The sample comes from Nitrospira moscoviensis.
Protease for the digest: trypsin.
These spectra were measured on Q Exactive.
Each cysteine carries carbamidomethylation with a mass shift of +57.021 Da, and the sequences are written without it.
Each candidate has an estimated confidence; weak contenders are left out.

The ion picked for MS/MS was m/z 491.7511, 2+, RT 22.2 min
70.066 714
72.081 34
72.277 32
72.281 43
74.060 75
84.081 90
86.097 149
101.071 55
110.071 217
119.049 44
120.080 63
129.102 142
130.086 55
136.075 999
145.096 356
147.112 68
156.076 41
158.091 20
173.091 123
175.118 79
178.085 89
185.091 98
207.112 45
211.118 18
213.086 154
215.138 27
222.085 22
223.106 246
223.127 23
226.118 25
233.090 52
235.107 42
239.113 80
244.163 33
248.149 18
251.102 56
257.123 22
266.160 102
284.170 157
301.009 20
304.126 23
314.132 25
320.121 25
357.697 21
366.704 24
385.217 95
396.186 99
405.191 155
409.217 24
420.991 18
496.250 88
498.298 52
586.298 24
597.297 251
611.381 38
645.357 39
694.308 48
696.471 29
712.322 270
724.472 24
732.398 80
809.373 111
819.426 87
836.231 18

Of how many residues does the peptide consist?
It contains 8 residues.

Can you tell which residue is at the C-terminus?
Residue: lysine (K).

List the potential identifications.
YSSFLTHK (confident)

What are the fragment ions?
74.060 (T immonium); 84.081 (K-NH3 immonium); 86.097 (L/I immonium); 110.071 (H immonium); 120.080 (F immonium); 129.102 (y1-H2O); 130.086 (y1-NH3); 136.075 (Y immonium); 147.112 (y1); 223.106 (a2); 233.090 (b2-H2O); 251.102 (b2); 266.160 (y2-H2O); 284.170 (y2); 320.121 (b3-H2O); 357.697 (y6-H2O²⁺); 366.704 (y6²⁺); 385.217 (y3); 498.298 (y4); 645.357 (y5); 732.398 (y6); 819.426 (y7)
Probably mixed in: TAPDTSSFR, charge 2, m/z 491.23; its peaks: 173.091 (b2); 175.118 (y1); 409.217 (y3); 496.250 (y4); 597.297 (y5); 712.322 (y6); 809.373 (y7)